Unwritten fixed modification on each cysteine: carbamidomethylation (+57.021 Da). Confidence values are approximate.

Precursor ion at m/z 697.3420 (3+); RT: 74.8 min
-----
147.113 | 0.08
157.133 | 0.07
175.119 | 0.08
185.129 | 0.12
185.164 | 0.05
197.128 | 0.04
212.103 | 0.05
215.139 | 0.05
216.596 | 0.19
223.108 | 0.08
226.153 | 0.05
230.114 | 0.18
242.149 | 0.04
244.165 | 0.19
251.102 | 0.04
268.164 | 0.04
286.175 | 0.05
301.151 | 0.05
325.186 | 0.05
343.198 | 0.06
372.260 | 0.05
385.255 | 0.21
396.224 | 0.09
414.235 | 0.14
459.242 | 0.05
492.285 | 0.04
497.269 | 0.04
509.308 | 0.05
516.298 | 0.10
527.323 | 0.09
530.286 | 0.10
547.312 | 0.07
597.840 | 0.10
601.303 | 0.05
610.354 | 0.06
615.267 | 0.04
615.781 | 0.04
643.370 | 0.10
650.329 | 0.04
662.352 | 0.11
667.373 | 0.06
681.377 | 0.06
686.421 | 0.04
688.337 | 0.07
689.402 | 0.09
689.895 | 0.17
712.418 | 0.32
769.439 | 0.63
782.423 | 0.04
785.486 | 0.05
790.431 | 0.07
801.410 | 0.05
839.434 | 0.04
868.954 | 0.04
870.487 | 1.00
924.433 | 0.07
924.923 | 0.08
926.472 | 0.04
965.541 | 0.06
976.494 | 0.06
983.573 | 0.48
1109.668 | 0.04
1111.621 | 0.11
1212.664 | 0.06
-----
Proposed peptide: VIGHYAGEDATDAFLAFHR
Chance of being right: 0.90
Modifications: none; Chemical formula: C95H136N26O28; Theoretical neutral mass: 2089.0017 Da; Precursor mass error: +1.2 ppm; Source protein: Acyl-CoA 6-desaturase (FADS2, A4FV48); Stretches of unproven order: V1-T11, F17-H18
Fragment matches: 175.119 [y1+], 185.164 [a2+], 459.242 [y3+], 530.286 [y4+], 615.267 [b12++], 643.370 [y5+], 790.431 [y6+], 924.433 [b9-H2O+], 976.494 [y8+]

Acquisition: Organism of origin: Bos taurus. The peptides result from digestion with trypsin. Instrument and fragmentation method: Q Exactive, HCD.